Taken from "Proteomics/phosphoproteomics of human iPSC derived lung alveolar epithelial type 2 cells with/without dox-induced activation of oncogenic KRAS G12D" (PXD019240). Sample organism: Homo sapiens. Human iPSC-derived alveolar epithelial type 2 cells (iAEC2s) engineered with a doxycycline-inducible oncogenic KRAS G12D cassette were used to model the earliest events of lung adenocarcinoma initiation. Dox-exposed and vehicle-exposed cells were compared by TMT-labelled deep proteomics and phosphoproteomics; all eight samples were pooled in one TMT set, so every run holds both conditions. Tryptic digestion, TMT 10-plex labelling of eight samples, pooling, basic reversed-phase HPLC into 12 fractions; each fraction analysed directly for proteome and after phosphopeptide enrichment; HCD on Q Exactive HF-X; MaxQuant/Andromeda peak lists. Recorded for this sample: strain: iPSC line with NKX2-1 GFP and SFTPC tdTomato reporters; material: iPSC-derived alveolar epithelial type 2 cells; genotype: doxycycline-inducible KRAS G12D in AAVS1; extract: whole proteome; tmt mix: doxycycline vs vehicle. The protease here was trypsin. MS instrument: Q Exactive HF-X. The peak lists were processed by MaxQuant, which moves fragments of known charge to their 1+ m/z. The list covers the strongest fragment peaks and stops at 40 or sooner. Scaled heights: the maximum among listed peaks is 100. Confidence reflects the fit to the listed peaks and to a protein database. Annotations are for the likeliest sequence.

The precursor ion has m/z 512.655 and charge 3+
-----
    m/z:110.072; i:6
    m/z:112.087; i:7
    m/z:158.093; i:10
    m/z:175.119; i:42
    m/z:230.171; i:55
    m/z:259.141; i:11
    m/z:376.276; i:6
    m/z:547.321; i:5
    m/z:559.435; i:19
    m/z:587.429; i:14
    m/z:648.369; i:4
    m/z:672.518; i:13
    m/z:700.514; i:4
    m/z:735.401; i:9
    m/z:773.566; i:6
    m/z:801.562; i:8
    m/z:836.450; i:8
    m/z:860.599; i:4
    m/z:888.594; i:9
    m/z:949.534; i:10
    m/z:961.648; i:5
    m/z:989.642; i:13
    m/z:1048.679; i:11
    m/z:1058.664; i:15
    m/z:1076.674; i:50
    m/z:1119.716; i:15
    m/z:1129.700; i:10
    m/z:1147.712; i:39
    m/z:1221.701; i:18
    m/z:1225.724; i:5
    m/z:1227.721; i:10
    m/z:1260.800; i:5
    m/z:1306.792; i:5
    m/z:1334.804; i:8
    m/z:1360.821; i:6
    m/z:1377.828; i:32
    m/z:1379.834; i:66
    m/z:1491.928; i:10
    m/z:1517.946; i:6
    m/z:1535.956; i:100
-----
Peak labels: y1 +R = 175.119, y5 = 547.321, y6 +T = 648.369, y7 +S = 735.401, y8 +T = 836.450, y9 +L = 949.534, b1 +(tmt)-K(tmt) = 587.429, b2 +L = 700.514, b3 +T = 801.562, b4 +S = 888.594, b5 +T = 989.642, b6 +S = 1076.674, b7 +A = 1147.712, b8 +I = 1260.800, y1-17 = 158.093, y2-17 = 259.141, b6-18 = 1058.664, b7-18 = 1129.700, a1 = 559.435, a2 = 672.518, a3 = 773.566, a4 = 860.599, a5 = 961.648, a6 = 1048.679, a7 = 1119.716, p = 1535.956, Imm-R-17 = 112.087, cleaved tag = 230.171
Candidate peptides:
#1 (tmt)-K(tmt)LTSTSAITR (confidence 99%)
Theoretical neutral mass: 1534.9448 Da
Bonds covered: 9 of 9
From protein: Phosphofurin acidic cluster sorting protein 1 (PACS1, Q6VY07)
Species: Homo sapiens
Precursor neutral mass: 1534.943 Da
Order not shown by the fragments: none